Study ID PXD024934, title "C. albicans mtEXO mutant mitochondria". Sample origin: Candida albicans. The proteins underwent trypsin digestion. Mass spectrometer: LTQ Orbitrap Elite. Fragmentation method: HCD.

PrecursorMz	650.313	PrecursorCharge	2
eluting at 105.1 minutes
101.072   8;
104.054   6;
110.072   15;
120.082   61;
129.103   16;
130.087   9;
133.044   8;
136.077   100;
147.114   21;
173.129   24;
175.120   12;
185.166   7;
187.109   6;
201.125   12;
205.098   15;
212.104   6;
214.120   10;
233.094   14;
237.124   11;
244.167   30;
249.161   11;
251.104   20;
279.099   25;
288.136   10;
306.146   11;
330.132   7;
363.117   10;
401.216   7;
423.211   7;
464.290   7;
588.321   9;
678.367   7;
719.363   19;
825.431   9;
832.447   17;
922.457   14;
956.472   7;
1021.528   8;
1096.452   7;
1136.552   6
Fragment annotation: Imm-F 120.082; y1-H2O 129.103; y1-NH3 130.087; Imm-Y 136.077; y1 147.114; a2 251.104; b2 279.099; internal DVD 330.132; y4 464.290; y8 922.457; y9 1021.528; y10 1136.552
First choice: YDVDDVEAFVK
Match confidence: very high, 99%
Matched intensity: 48%
Cleavages seen: 5 of 10
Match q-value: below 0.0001
From protein: Mitochondrial 54S ribosomal protein IMG1 (CAALFM_C501050CA, A0A1D8PN49)
Precursor neutral mass: 1298.611 Da
Order not shown by the fragments: D4-E7, A8-V10
Further peaks fit a co-eluting peptide: FGTYIMAC(cam)LPK, 2+, precursor 650.83. Ions: b2 205.098; y2 244.167; b3 306.146; y5 588.321; y6 719.363; y7 832.447